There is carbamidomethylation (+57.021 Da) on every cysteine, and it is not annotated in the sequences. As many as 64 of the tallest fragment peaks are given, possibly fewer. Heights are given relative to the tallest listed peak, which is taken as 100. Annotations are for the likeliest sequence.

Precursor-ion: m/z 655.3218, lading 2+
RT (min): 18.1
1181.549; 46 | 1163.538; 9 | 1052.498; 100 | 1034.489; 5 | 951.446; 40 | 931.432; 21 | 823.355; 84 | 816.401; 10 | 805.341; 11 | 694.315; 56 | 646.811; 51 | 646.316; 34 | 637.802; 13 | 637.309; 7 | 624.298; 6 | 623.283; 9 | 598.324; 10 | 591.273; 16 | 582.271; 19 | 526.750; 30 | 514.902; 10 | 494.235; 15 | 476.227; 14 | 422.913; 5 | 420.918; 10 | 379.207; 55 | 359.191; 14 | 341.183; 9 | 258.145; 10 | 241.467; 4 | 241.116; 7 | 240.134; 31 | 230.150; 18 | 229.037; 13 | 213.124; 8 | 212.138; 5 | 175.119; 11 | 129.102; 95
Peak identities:
m/z 175.12: y1 +R
m/z 379.21: y3 +GF
m/z 494.24: y4 +D
m/z 623.28: y5 +E
m/z 694.32: y6 +A
m/z 823.36: y7 +E
m/z 951.45: y8 +K
m/z 476.23: y8 2+
m/z 1052.50: y9 +T
m/z 526.75: y9 2+
m/z 1181.55: y10 +E
m/z 591.27: y10 2+
m/z 258.15: b2 +KE
m/z 359.19: b3 +T
m/z 816.40: b7
m/z 931.43: b8 +D
m/z 805.34: y7-H2O
m/z 1034.49: y9-H2O
m/z 1163.54: y10-H2O
m/z 582.27: y10-H2O 2+
m/z 240.13: b2-H2O
m/z 241.12: b2-NH3
m/z 341.18: b3-H2O
m/z 598.32: b5-H2O
m/z 230.15: a2
m/z 646.32: precursor-H2O 2+
m/z 646.81: precursor-NH3 2+
What it could be:
  KETKEAEDGFR | very high, 99%
Chemical formula: C55H88N16O21 | Precursor mass error: -1.5 ppm | Intensity explained: 81% | Cleavages seen: 9 of 10 | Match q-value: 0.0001 | Order taken from the database: G9-F10

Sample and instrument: The sample is from Homo sapiens. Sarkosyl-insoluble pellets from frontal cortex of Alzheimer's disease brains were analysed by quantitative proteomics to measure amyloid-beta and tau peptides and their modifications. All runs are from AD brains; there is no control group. Sample conditions: material: frontal cortex; clinical group: Alzheimer's disease. The protein sample was treated with Lys-N for digestion. For these measurements the instrument was Orbitrap Eclipse and fragmentation was done by HCD.